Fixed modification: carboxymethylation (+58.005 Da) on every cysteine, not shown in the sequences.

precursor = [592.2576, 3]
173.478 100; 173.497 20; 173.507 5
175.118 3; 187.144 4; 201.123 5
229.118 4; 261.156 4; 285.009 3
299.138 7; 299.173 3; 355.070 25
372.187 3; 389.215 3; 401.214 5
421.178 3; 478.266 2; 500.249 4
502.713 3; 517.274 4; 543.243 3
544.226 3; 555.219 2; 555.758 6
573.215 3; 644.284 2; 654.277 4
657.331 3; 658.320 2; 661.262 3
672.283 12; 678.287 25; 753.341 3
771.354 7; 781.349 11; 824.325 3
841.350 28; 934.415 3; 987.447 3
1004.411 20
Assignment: VEAEDAGVYYCQQNK
Confidence in the match: very strong
Theoretical neutral mass: 1773.7516 Da
Explained intensity: 40%
Cleavages seen: 9 of 14
Residues whose order the peaks leave open: V1-E2, A3-D5, A6-G7, N14-K15
Matched peaks: 261.156 -> y(2)+, 389.215 -> y(3)+, 517.274 -> y(4)+, 678.287 -> y(5)+, 841.350 -> y(6)+, 421.178 -> y(6)++, 1004.411 -> y(7)+, 502.713 -> y(7)++, 229.118 -> b(2)+, 544.226 -> b(5)+, 672.283 -> b(7)+, 771.354 -> b(8)+, 934.415 -> b(9)+, 372.187 -> y(3)-NH3+, 500.249 -> y(4)-NH3+, 661.262 -> y(5)-NH3+, 824.325 -> y(6)-NH3+, 654.277 -> b(7)-H2O+, 753.341 -> b(8)-H2O+, 201.123 -> a(2)+, 644.284 -> a(7)+

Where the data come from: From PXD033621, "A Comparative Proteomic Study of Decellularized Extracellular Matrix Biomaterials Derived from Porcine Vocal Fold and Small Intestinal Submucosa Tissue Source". Material from Sus scrofa was analysed. Recorded for this sample: material: small intestinal submucosa; treatment: decellularized (commercial). Protease for the digest: trypsin. The data come from Orbitrap Fusion.